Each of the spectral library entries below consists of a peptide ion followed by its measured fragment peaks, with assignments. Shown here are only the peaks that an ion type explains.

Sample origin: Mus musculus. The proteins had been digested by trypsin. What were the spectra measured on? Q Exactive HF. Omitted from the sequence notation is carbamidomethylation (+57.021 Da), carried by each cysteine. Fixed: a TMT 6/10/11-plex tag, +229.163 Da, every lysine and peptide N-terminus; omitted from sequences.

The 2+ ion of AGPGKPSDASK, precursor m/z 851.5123
(230.170 100) = whole tag
(273.213 12) = a1
(301.208 16) = b1
(330.233 1) = a2
(358.229 14) = b2
(376.276 12) = y1
(463.309 7) = y2
(512.304 4) = b4
(534.346 31) = y3
(569.363 7) = internal-GPGK
(584.842 7) = b8^2
(585.343 7) = b8^2+i
(649.370 3) = y4
(672.899 5) = y9^2
(673.399 7) = y9^2+i
(701.408 8) = y10^2
(701.912 10) = y10^2+i
(736.405 1) = y5
(811.456 3) = internal-PGKPSD
(815.448 2) = y6-H2O
(833.458 38) = y6
(841.567 17) = a5
(869.562 22) = b5
(1168.673 14) = b8
(1401.805 3) = y10
(1402.812 5) = y10+i
ID confidence: firm, 99%

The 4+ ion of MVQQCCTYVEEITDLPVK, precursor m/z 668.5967
(101.072 16) = imm(Q)
(102.056 18) = imm(E)
(133.043 19) = imm(C(cam))
(136.076 46) = imm(Y)
(230.171 51) = whole tag
(286.703 19) = y3^2
(326.171 6) = internal-DLP
(330.166 5) = internal-ITD
(358.161 6) = internal-VEE
(361.211 18) = b1
(376.276 98) = y1
(432.285 5) = a2
(460.280 38) = b2
(475.345 40) = y2
(560.343 5) = a3
(572.398 100) = y3
(588.339 38) = b3
(685.483 8) = y4
(688.399 5) = a4
(716.396 24) = b4
(800.507 6) = y5
(848.432 5) = a5
(876.429 15) = b5
(901.555 7) = y6
(1036.465 7) = b6
(1119.494 11) = b7-H2O
(1137.506 11) = b7
(1300.562 6) = b8
ID confidence: firm, 99%